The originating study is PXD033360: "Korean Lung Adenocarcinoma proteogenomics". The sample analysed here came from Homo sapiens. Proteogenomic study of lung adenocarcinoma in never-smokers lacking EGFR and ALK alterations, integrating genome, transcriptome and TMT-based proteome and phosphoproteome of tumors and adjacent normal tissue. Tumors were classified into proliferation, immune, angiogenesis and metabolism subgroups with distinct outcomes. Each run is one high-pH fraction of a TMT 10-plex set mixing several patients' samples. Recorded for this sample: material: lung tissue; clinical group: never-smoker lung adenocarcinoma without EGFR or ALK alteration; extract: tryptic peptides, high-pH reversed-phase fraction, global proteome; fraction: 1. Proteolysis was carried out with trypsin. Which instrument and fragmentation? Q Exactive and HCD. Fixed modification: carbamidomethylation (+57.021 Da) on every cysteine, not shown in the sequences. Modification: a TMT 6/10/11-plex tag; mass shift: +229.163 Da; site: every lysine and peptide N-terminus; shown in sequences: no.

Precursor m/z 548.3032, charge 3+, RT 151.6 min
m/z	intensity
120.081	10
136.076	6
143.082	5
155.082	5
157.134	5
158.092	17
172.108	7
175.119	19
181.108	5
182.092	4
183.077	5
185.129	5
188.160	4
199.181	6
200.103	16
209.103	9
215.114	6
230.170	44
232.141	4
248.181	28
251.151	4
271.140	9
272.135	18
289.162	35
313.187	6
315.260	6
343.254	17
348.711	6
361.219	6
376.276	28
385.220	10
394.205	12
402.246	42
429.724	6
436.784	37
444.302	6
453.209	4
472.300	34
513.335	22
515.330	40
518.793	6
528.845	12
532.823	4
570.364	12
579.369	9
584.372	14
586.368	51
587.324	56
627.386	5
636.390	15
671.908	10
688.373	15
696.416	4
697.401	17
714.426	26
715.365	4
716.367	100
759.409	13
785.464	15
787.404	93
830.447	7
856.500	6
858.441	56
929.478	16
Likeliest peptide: LEDEAAAQALIGGR
Estimated confidence: almost certain, 99%
Chemical formula: C67[13C]4H120N19[15N]O24; Monoisotopic mass: 1641.8889 Da; Error: -0.7 ppm; Explained intensity: 73%; Cleavages seen: 13 of 13; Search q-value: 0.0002; Protein's organism: Homo sapiens; Observed mass: 1641.888 Da
Labelled peaks: AA internal = 143.082, AL-CO internal = 157.134, y(1)-NH3 = 158.092, AQ-CO internal = 172.108, y(1) = 175.119, AL internal = 185.129, AQ internal = 200.103, y(2)-NH3 = 215.114, tag ion = 230.170, y(2) = 232.141, AAQ internal = 271.140, y(3)-NH3 = 272.135, y(3) = 289.162, QAL internal = 313.187, a(1) = 315.260, b(1) = 343.254, y(4)-NH3 = 385.220, y(4) = 402.246, a(2) = 444.302, b(2) = 472.300, y(5) = 515.330, y(6) = 586.368, b(3) = 587.324, a(4) = 688.373, y(7)-NH3 = 697.401, y(7) = 714.426, b(4) = 716.367, a(5) = 759.409, y(8) = 785.464, b(5) = 787.404, a(6) = 830.447, y(9) = 856.500, b(6) = 858.441, b(7) = 929.478